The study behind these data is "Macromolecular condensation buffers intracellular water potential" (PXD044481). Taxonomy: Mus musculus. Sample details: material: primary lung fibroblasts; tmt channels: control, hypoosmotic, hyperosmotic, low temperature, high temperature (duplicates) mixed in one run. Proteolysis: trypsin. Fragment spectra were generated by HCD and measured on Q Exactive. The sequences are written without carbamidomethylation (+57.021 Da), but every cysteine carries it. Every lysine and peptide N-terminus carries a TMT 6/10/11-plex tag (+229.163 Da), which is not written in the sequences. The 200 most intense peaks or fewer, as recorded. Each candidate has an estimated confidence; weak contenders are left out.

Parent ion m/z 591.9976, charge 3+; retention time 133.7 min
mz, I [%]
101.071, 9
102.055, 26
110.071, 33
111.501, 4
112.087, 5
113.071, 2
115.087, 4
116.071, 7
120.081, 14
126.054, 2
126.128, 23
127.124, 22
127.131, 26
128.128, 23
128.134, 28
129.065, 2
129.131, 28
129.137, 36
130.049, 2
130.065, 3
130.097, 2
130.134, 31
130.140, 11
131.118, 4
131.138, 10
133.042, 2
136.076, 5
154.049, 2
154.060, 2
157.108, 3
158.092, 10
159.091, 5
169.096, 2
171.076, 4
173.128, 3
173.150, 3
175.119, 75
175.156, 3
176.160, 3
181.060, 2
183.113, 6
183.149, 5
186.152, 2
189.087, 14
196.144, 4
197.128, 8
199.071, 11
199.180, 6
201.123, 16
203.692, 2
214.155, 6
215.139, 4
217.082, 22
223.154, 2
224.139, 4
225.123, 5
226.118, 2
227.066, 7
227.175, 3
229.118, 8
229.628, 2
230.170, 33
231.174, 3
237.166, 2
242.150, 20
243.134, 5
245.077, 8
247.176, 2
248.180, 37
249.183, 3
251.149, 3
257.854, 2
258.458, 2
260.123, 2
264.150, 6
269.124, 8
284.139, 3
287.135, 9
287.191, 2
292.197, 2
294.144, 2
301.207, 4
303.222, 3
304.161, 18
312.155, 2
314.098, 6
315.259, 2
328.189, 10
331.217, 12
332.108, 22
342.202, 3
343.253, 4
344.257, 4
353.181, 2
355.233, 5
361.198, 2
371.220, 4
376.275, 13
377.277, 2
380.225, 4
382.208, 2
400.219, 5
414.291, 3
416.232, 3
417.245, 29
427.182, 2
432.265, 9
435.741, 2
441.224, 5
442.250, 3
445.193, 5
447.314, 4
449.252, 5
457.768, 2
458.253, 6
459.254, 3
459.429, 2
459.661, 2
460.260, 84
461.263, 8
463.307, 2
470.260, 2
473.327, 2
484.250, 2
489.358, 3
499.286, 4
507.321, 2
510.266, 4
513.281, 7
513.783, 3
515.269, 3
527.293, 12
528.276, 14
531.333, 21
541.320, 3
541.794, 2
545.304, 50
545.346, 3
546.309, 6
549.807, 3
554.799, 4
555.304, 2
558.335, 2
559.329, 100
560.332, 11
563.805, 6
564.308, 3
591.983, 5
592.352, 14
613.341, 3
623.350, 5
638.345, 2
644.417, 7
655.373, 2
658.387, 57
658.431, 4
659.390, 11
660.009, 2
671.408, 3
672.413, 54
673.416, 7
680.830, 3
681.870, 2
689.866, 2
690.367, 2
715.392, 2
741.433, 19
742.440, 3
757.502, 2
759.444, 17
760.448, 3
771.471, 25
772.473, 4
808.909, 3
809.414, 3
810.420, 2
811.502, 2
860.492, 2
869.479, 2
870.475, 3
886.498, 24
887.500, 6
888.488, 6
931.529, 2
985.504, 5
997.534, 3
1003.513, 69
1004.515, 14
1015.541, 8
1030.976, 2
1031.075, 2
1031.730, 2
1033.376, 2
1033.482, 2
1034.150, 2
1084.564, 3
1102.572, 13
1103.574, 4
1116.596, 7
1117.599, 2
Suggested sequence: TEVLSEDLLQIER
How sure: 99%
Could also be: none in contention
Elemental formula: C74[13C]4H133N18[15N]O27
Precursor error: -0.7 ppm
Source protein: Rho GTPase-activating protein 17 (Arhgap17, Q3UIA2)
Taxon: Mus musculus
Precursor neutral mass: 1772.971 Da
Order taken from the database: none
Interpreted peaks: b3 = 559.33, b2 = 460.26, y1 = 175.12, b7 = 1003.51, y5 = 658.39, b4 = 672.41, y4 = 545.30, reporter ion = 129.14, tag ion = 230.17, reporter ion = 130.13, y3 = 417.25, reporter ion = 129.13, reporter ion = 128.13, imm. E = 102.06, reporter ion = 127.13, y6 = 771.47, y7 = 886.50, reporter ion = 126.13, reporter ion = 128.13, reporter ion = 127.12, int(SE) = 217.08, int(SED) = 332.11, a3 = 531.33, int(LQ) = 242.15, b5-H2O = 741.43, y2 = 304.16, b5 = 759.44, int(LS) = 201.12, y4-NH3 = 528.28, b7 13C = 1004.52, int(SE-CO) = 189.09, y9 = 1102.57, b1 = 331.22, y4-H2O = 527.29, reporter ion = 130.14, int(SE-H2O) = 199.07, b3 13C = 560.33, y5 13C = 659.39, reporter ion = 131.14, y1-NH3 = 158.09, y2-NH3 = 287.14, a2 = 432.27, imm. Q = 101.07, int(EV) = 229.12, b2 13C = 461.26, int(ED) = 245.08, y8 = 1015.54, b4 13C = 673.42, int(ED-H2O) = 227.07, b8 = 1116.60, a4 = 644.42, int(LQ-CO) = 214.16, y4-H2O++ = 264.15, b6 = 888.49, y4 13C = 546.31, y7 13C = 887.50, int(SED-H2O) = 314.10, int(LS-H2O) = 183.11, int(LL-CO) = 199.18, b7-H2O = 985.50, int(LLQ) = 355.23, int(IE) = 243.13, y3-NH3 = 400.22, imm. R-NH3 = 112.09, int(LSED) = 445.19, int(IE-H2O) = 225.12, y6 13C = 772.47, int(IE-CO) = 215.14, y9 13C = 1103.57, b5-H2O 13C = 742.44, int(EVL) = 342.20, int(LL) = 227.18, int(LS-CO) = 173.13, b3-H2O = 541.32, y8-H2O = 997.53, tag ion 13C = 231.17, b2-H2O = 442.25, y9-H2O = 1084.56, b6-H2O = 870.48, a1 = 303.22, y1-H2O = 157.11, b5 13C = 760.45, b8 13C = 1117.60, int(DLLQ) = 470.26, a6 = 860.49, y7-NH3 = 869.48